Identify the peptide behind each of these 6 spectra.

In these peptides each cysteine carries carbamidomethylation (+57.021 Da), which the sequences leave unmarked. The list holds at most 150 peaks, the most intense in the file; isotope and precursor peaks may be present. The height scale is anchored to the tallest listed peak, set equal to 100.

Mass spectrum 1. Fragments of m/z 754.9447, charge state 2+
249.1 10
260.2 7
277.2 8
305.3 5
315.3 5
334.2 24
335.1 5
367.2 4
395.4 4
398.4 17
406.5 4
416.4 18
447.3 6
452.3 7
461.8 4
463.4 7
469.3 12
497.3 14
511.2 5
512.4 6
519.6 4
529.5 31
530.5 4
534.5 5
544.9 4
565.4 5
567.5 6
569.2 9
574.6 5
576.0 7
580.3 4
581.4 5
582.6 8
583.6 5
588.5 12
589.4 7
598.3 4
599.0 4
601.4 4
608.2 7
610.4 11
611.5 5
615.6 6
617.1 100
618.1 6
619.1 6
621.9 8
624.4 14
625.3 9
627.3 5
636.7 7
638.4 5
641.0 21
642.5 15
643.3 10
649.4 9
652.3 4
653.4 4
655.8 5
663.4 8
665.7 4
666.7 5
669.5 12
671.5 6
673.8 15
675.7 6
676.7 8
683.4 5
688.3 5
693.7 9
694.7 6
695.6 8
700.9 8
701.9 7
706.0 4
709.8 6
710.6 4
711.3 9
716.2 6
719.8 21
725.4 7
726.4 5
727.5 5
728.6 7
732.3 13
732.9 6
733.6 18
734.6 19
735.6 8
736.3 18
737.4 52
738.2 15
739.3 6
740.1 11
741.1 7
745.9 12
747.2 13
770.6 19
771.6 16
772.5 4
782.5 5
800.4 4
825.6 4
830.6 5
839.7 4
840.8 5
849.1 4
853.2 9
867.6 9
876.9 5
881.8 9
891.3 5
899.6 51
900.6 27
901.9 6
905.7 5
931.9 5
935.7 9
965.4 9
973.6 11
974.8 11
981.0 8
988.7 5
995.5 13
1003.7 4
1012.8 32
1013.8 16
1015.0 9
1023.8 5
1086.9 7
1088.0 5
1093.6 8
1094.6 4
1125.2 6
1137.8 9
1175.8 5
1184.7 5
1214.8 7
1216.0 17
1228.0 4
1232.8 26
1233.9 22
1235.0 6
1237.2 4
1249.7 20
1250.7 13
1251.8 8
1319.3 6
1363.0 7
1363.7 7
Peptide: YLGYLEQLLRLK
Est. probability: 99%
Modified residues: none
Intensity explained: 38%
Taxon: Bos taurus
Fragment annotation:
416.4	y3
529.5	y4
642.5	y5
770.6	y6
899.6	y7
1012.8	y8
1175.8	y9
588.5	y9^2+
1232.8	y10
617.1	y10^2+
277.2	b2
334.2	b3
497.3	b4
610.4	b5
867.6	b7
1093.6	b9
1249.7	b10
398.4	y3-18
512.4	y4-17
624.4	y5-18
1214.8	y10-18
469.3	a4
745.9	precursor-18^2+
530.5	y4 isotope
611.5	b5 isotope
900.6	y7 isotope
1013.8	y8 isotope
1094.6	b9 isotope
1233.9	y10 isotope
1250.7	b10 isotope

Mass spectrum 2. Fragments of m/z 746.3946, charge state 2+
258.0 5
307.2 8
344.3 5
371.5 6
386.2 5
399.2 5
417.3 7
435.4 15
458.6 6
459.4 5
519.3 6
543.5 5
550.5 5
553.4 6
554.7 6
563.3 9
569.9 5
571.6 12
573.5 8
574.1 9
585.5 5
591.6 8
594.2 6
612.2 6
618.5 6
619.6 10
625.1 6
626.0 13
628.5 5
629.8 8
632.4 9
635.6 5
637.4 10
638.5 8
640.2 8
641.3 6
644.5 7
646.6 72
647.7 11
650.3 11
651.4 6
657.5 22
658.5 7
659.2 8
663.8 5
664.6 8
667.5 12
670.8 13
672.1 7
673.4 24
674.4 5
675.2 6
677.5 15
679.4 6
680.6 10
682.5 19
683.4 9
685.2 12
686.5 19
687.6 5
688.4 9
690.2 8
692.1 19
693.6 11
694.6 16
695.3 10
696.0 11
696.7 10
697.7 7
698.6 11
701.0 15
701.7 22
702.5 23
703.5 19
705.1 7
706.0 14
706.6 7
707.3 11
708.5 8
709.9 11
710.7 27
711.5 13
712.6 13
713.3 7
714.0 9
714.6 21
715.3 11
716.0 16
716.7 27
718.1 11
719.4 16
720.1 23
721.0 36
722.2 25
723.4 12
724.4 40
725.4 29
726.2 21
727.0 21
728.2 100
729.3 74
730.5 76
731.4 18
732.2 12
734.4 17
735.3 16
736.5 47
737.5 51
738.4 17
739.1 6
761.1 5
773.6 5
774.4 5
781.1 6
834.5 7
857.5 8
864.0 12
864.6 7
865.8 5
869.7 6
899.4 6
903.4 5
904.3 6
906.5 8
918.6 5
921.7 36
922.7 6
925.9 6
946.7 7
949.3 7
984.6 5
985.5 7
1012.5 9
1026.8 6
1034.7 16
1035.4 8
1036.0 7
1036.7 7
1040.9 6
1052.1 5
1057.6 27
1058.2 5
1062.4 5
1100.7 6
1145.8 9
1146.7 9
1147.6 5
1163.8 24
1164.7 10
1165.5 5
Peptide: TVKELGNSLDKCK
Est. probability: 99%
Modified residues: only the fixed ones
Intensity explained: 16%
Taxon: Mus musculus
Fragment annotation:
307.2	y2
435.4	y3
550.5	y4
864.6	y7
921.7	y8
1034.7	y9
1163.8	y10
646.6	y11^2+
458.6	b4
571.6	b5
628.5	b6
1057.6	b10
553.4	b5-18
543.5	a5
737.5	precursor-18^2+
922.7	y8 isotope
1164.7	y10 isotope

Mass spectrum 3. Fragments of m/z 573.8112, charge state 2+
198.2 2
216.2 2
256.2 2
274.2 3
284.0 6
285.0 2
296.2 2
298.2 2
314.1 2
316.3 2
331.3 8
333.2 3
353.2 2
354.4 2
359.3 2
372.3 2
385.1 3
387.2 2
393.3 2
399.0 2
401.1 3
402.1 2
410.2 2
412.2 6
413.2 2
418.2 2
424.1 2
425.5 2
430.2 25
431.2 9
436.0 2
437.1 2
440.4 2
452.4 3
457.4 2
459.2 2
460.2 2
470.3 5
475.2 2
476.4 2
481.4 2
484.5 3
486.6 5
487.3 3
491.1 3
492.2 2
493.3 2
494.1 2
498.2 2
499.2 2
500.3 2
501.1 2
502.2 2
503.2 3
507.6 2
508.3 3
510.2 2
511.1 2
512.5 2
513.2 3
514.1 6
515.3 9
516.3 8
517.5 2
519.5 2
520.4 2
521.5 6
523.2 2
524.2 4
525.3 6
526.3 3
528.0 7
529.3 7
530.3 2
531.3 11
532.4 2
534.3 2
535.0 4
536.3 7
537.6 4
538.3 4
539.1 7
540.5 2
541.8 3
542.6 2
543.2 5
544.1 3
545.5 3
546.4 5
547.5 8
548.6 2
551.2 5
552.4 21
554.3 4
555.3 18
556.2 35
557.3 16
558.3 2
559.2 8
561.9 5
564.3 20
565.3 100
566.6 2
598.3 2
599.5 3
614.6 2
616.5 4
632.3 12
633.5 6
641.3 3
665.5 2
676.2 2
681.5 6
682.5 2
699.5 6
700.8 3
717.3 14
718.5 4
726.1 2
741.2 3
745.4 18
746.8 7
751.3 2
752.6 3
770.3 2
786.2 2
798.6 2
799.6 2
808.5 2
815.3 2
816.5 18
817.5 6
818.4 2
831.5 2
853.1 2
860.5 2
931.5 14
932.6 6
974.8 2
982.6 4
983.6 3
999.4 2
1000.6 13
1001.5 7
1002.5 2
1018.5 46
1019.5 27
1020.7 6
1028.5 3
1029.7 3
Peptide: KSDALTTPWK
Est. probability: 99%
Modified residues: none
Intensity explained: 44%
Taxon: Mus musculus
Fragment annotation:
333.2	y2
430.2	y3
531.3	y4
632.3	y5
745.4	y6
816.5	y7
931.5	y8
1018.5	y9
216.2	b2
331.3	b3
515.3	b5
717.3	b7
1000.6	b9
412.2	y3-18
385.1	b4-17
598.3	b6-18
565.3	precursor-18^2+
431.2	y3 isotope
532.4	y4 isotope
633.5	y5 isotope
718.5	b7 isotope
817.5	y7 isotope
932.6	y8 isotope
1019.5	y9 isotope

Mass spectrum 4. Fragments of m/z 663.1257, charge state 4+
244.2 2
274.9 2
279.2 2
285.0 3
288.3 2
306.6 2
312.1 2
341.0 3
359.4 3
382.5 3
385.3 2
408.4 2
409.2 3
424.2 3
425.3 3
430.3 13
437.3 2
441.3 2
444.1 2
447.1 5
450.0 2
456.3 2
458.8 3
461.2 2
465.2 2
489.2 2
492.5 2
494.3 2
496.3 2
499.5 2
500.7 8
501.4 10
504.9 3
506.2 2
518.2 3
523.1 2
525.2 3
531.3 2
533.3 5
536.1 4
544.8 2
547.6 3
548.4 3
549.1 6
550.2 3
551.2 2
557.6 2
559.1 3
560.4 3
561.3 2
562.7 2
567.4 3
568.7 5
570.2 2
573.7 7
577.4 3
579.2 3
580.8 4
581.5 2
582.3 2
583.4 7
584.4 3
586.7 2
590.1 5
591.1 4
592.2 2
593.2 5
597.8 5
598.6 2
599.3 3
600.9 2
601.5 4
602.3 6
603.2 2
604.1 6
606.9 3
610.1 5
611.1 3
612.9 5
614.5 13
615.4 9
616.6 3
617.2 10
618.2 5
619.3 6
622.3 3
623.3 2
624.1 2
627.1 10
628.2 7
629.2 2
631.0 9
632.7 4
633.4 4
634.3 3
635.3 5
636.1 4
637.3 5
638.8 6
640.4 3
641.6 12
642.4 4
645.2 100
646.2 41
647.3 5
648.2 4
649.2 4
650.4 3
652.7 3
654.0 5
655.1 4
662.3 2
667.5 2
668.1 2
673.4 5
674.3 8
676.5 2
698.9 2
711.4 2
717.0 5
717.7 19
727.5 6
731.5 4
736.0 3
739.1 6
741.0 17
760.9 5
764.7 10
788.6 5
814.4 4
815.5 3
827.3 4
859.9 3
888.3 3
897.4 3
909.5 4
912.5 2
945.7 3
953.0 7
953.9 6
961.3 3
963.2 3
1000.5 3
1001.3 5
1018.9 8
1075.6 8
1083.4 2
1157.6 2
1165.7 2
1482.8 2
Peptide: LSGGSPGVPVDKLIAEESVSLLAAALR
Est. probability: 99%
Modified residues: none
Intensity explained: 7%
Taxon: Mus musculus
Fragment annotation:
288.3	y2
359.4	y3
430.3	y4
501.4	y5
614.5	y6
727.5	y7
1075.6	b22^2+

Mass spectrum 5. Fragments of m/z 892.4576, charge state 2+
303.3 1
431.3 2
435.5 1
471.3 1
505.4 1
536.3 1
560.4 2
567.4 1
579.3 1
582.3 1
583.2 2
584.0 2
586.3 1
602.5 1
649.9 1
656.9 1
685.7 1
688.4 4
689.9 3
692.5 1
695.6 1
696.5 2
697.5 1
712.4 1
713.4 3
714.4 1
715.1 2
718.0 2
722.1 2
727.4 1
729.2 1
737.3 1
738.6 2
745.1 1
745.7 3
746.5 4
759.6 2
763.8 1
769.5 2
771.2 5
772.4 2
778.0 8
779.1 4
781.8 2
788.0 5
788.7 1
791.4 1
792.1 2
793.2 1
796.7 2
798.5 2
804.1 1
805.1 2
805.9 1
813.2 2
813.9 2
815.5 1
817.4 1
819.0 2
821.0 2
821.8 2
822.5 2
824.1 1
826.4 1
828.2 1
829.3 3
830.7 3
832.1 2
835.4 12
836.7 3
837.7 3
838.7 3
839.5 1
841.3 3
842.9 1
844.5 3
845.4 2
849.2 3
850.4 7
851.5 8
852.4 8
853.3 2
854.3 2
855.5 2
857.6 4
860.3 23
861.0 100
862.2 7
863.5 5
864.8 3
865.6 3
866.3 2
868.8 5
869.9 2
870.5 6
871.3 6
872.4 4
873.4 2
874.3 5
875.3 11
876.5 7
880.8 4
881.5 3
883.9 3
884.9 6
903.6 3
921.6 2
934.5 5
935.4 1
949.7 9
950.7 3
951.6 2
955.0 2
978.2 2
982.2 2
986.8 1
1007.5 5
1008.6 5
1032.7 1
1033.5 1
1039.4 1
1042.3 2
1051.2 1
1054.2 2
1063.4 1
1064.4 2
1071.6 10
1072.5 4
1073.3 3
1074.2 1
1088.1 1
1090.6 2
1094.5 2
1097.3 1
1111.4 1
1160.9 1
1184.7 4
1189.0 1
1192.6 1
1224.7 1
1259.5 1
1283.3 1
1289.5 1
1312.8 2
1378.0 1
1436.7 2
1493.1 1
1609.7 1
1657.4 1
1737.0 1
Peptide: TKLEQLHVM[+15.9949]QEQQR
Est. probability: 99%
Modified residues: oxidation on M9
Intensity explained: 14%
Taxon: Mus musculus
Fragment annotation:
560.4	y4
688.4	y5
835.4	y6
934.5	y7
1071.6	y8
1184.7	y9
778.0	y12^2+
713.4	b6
850.4	b7
949.7	b8
714.4	b6 isotope
935.4	y7 isotope
950.7	b8 isotope
1072.5	y8 isotope

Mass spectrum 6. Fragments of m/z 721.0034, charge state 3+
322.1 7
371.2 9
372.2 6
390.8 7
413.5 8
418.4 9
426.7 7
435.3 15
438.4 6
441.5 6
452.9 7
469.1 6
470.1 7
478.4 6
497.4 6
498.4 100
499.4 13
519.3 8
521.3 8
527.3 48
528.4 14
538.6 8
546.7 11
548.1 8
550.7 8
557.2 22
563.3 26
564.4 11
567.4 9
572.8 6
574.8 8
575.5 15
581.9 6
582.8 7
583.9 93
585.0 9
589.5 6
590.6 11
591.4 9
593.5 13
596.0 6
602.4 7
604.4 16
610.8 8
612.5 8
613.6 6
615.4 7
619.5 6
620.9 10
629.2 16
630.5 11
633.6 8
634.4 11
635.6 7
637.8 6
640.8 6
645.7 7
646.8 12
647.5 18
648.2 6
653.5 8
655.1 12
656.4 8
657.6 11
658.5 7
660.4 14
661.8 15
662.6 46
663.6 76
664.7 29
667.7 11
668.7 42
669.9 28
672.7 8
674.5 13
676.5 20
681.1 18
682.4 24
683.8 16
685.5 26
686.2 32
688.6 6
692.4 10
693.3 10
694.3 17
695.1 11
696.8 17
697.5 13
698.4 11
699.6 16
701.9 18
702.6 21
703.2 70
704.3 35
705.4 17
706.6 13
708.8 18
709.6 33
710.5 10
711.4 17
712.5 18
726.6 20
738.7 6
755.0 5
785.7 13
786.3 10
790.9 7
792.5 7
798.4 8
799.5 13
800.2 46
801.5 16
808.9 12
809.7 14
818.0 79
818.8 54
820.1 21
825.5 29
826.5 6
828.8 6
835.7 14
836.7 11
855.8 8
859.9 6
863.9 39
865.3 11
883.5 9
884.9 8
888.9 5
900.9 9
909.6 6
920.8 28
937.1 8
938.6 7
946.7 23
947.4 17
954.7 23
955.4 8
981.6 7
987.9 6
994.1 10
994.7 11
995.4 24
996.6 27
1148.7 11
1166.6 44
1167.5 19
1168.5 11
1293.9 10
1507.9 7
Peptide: RLPCPPNCPDEVYQLM[+15.9949]R
Est. probability: 99%
Modified residues: oxidation on M16
Intensity explained: 33%
Taxon: Mus musculus
Fragment annotation:
322.1	y2
435.3	y3
563.3	y4
825.5	y6
1166.6	y9
583.9	y9^2+
663.6	y10^2+
818.0	y13^2+
946.7	y15^2+
527.3	b4
418.4	b7^2+
995.4	b8
498.4	b8^2+
546.7	b9^2+
604.4	b10^2+
668.7	b11^2+
800.2	b13^2+
863.9	b14^2+
994.1	b16^2+ or y16-18^2+
528.4	b4 isotope
564.4	y4 isotope
826.5	y6 isotope
1167.5	y9 isotope

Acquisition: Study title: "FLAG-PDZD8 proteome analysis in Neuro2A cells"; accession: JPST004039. The sample material stems from Mus musculus. Peptides were produced with trypsin as the protease. Acquisition instrument: LTQ Orbitrap. Fragments were measured at unit resolution, so match them within 0.5 m/z.